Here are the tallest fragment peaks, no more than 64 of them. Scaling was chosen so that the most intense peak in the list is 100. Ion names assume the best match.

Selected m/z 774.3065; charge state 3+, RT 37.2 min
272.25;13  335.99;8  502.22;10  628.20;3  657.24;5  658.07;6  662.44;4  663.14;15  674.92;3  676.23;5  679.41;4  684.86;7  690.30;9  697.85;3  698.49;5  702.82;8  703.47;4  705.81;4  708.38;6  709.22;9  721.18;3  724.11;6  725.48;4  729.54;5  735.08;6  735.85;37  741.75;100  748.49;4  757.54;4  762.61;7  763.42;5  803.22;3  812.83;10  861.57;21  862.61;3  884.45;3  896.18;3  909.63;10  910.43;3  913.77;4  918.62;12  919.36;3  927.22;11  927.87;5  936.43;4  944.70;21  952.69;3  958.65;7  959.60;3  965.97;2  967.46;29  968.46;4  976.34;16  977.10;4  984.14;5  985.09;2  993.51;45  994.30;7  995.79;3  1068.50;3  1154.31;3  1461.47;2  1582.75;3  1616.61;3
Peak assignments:
272.25: y2+
335.99: b3+
502.22: b5-H3PO4+
741.75: p-H3PO4+++
812.83: y14++ or y15-H3PO4++
861.57: y15++
896.18: y16-H3PO4++
909.63: y7+
944.70: y17-H3PO4++ or y16++
976.34: b18-H3PO4++
993.51: y17++
Proposed sequence: GPT[Phospho]PS[Phospho]PVNEQSSAFVHSS[Phospho]PR 80% or GPT[Phospho]PS[Phospho]PVNEQSSAFVHS[Phospho]SPR 5%
Species: Mus musculus

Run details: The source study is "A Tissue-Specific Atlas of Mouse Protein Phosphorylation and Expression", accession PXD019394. Organism(s): Mus musculus. Recorded for this sample: run type: fraction series; material: testis; extract: phosphopeptides, SCX-IMAC enrichment; fraction: 2. Enzymatic digestion was performed using trypsin. The peptide ions were fragmented by CID; the mass spectrometer was LTQ Orbitrap. Low-resolution MS/MS; allow 0.5 m/z on fragment masses.